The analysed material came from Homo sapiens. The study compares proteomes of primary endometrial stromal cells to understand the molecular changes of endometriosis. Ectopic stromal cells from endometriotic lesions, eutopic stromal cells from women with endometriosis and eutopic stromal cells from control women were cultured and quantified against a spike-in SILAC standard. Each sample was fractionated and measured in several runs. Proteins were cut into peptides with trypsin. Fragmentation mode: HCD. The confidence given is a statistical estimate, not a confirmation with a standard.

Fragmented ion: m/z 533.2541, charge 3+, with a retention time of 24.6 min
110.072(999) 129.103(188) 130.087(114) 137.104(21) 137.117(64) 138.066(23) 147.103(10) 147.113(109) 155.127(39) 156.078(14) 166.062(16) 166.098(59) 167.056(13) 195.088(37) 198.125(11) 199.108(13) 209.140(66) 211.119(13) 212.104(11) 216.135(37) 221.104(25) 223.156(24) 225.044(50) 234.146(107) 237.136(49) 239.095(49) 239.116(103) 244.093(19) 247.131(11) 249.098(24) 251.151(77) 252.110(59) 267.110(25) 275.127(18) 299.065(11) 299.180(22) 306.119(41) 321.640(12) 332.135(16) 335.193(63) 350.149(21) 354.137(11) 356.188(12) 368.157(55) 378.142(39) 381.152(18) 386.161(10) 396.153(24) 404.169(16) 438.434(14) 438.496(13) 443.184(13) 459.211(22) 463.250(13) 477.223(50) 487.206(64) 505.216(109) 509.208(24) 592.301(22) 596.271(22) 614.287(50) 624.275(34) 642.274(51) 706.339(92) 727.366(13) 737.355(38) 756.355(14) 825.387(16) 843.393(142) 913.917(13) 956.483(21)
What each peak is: 147.11: y1, 234.15: y2, 335.19: y3, 463.25: y4, 592.30: y5, 706.34: y6, 843.39: y7, 956.48: y8, 239.12: b2, 368.16: b3, 505.22: b4, 642.27: b5, 321.64: b5²⁺, 129.10: y1-H2O, 130.09: y1-NH3, 216.14: y2-H2O, 825.39: y7-H2O, 221.10: b2-H2O, 350.15: b3-H2O, 487.21: b4-H2O, 737.36: b6-H2O, 211.12: a2, 477.22: a4, 223.16: internal HL-CO, 244.09: internal NE, 247.13: internal HH-CO, 249.10: internal EH-H2O, 251.15: internal HL, 252.11: internal HN, 267.11: internal EH, 275.13: internal HH, 381.15: internal HNE, 404.17: internal EHH, 509.21: internal HNEQ, 110.07: imm H
Best match: HTEHHLHNEQTSK (confidence 99%)
Molecular formula: C66H100N24O23
Theoretical neutral mass: 1596.7393 Da
Error: +0.7 ppm
Protein: AT-rich interactive domain-containing protein 5B (ARID5B, Q14865)
Residues: 843-855
Residues the ladder does not order: H1-T2